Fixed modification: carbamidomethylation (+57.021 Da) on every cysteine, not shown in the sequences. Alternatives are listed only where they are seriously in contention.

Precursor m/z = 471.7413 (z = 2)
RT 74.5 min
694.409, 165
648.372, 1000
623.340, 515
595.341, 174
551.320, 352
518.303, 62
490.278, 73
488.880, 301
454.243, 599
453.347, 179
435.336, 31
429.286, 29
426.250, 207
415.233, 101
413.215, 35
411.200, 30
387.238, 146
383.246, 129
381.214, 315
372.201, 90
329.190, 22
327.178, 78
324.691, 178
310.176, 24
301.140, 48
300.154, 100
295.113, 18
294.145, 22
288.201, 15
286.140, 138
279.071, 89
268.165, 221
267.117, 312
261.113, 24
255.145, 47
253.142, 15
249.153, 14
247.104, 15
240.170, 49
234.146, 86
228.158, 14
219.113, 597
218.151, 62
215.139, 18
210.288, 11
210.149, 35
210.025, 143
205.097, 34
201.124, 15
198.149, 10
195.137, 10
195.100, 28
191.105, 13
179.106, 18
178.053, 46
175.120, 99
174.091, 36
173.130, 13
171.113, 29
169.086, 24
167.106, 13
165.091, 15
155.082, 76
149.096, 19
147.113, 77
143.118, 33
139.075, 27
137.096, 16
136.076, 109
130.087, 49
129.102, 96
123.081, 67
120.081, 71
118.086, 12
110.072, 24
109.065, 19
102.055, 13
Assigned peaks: 147.113 is y1, 234.146 is y2, 381.214 is y3, 551.320 is y5, 648.372 is y6, 324.691 is y6(2+), 295.113 is b2, 129.102 is y1-H2O, 130.087 is y1-NH3, 267.117 is a2, 268.165 is internal PGI, 415.233 is internal PGIF, 120.081 is F immonium, 136.076 is Y immonium
Plausible peptides:
1) YMPGIFSK [95%]
Molecular formula: C45H67N9O11S
Precursor mass error: -0.0 ppm
Intensity explained: 37%
Cleavages seen: 5 of 7
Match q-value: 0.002

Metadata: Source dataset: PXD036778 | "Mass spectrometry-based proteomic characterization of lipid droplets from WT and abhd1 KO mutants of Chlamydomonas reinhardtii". In terms of species, the sample is from Chlamydomonas reinhardtii. Lipid droplets were isolated from nitrogen-starved Chlamydomonas reinhardtii wild type and two abhd1 insertional knockout mutants. Label-free proteomics compares the LD protein composition between the mutants and wild type, with three replicates each. Lipid droplets isolated by sucrose gradient flotation from French-press lysed N-starved cells, detergent and salt washed, trypsin digested, nanoLC-MS/MS on Q Exactive HF, label-free. Experimental condition: material: isolated lipid droplets; treatment: nitrogen starvation; genotype: wild type. Cleaved with trypsin. The instrument was Q Exactive HF.